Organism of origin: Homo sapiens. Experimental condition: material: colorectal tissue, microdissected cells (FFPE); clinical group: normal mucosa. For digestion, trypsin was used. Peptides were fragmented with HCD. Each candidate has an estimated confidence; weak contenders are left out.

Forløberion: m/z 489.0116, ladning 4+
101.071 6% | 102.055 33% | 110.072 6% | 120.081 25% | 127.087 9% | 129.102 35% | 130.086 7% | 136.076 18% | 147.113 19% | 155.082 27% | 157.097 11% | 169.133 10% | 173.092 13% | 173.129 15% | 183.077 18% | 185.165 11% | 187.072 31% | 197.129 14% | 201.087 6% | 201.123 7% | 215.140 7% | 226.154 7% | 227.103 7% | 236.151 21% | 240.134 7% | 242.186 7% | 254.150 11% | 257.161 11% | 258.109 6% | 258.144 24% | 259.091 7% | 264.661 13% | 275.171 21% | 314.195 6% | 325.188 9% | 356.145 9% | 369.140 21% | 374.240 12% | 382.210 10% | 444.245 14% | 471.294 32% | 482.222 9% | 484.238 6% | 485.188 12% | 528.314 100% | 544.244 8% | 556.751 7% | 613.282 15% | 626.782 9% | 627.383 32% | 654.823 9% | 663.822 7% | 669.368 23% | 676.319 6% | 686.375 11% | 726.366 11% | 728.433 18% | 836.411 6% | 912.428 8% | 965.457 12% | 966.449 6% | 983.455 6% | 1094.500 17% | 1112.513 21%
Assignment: EAGELKPEEEITVGPVQK - 99%
Chemical formula: C85H141N21O31 | Theoretical neutral mass: 1952.0102 Da | Bonds covered: 10 of 17 | Source protein: Coatomer subunit beta (COPB1, P53618) | Location: 496-513 | Neutral mass: 1952.017 Da | Stretches of unproven order: E1-A2, E4-E10
Matched peaks: 147.113 -> y1, 275.171 -> y2, 374.240 -> y3, 471.294 -> y4, 236.151 -> y4^2, 528.314 -> y5, 264.661 -> y5^2, 627.383 -> y6, 314.195 -> y6^2, 728.433 -> y7, 201.087 -> b2, 258.109 -> b3, 1112.513 -> b10, 663.822 -> b12^2, 129.102 -> y1-H2O, 130.086 -> y1-NH3, 257.161 -> y2-H2O, 258.144 -> y2-NH3, 183.077 -> b2-H2O, 369.140 -> b4-H2O, 482.222 -> b5-H2O, 836.411 -> b8-H2O, 965.457 -> b9-H2O, 966.449 -> b9-NH3, 1094.500 -> b10-H2O, 654.823 -> b12-H2O^2, 102.055 -> a1, 173.092 -> a2, 127.087 -> internal GP-CO, 155.082 -> internal GP, 157.097 -> internal VG, 169.133 -> internal PV-CO, 173.129 -> internal TV-CO, 187.072 -> internal GE, 197.129 -> internal PV, 201.123 -> internal TV, 215.140 -> internal IT, 226.154 -> internal KP, 227.103 -> internal PE, 242.186 -> internal LK, 254.150 -> internal VGP, 259.091 -> internal EE, 325.188 -> internal PVQ, 356.145 -> internal PEE, 382.210 -> internal GPVQ, 484.238 -> internal KPEE, 485.188 -> internal PEEE, 101.071 -> imm. Q